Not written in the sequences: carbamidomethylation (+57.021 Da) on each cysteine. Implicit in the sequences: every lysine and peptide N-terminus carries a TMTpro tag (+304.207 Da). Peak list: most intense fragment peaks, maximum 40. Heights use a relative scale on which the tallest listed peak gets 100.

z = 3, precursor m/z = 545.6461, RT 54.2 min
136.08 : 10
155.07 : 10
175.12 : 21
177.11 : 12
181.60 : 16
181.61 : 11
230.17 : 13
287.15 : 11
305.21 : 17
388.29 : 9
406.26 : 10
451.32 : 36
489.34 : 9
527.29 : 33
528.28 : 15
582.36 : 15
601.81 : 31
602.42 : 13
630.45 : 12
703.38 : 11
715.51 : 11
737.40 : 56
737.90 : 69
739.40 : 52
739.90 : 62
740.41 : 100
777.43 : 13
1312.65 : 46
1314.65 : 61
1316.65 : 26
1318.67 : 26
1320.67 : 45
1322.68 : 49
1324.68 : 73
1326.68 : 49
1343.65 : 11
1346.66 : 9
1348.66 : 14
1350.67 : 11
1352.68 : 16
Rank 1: unknown
Observed mass: 1633.916 Da

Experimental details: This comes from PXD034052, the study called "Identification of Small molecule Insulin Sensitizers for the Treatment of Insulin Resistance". In terms of species, the sample is from Mus musculus. The sample: multiplex: pooled TMTpro-16plex channels of mixed experimental conditions. Proteolysis was carried out with trypsin. The spectra come from Orbitrap Eclipse, and fragmentation was by HCD.